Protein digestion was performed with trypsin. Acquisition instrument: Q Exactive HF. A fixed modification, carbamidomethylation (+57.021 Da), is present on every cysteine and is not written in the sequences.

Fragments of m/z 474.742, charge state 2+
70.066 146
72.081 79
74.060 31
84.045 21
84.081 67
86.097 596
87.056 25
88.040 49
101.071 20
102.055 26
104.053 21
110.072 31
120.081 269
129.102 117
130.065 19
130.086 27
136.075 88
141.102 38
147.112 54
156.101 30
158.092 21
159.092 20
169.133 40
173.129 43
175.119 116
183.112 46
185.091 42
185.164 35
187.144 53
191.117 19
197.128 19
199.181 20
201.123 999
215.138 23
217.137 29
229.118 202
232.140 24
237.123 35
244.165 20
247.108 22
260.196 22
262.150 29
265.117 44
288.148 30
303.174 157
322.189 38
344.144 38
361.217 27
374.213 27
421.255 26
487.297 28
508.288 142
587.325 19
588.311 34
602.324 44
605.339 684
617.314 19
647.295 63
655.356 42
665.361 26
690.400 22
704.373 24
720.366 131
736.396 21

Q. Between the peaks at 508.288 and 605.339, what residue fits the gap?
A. The gap amounts to 97.051; the matching residue is proline (P) at residue mass 97.053.

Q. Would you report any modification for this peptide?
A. None to report.

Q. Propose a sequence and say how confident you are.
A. DIDPSVFR
Probability correct: 0.99

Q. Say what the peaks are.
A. 175.119: y1 | 322.189: y2 | 421.255: y3 | 508.288: y4 | 605.339: y5 | 303.174: y5++ | 720.366: y6 | 229.118: b2 | 344.144: b3 | 158.092: y1-NH3 | 587.325: y5-H2O | 588.311: y5-NH3 | 88.040: a1 | 201.123: a2 | 185.091: int. PS | 70.066: imm P | 72.081: imm V | 86.097: imm L/I | 120.081: imm F

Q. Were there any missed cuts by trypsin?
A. Count: 0.

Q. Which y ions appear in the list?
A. y1, y2, y3, y4, y5 and y6.

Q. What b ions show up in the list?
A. b2 and b3.

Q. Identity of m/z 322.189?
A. Ion y2 is the peak at m/z 322.189: the last 2 residues (FR), charge 1+.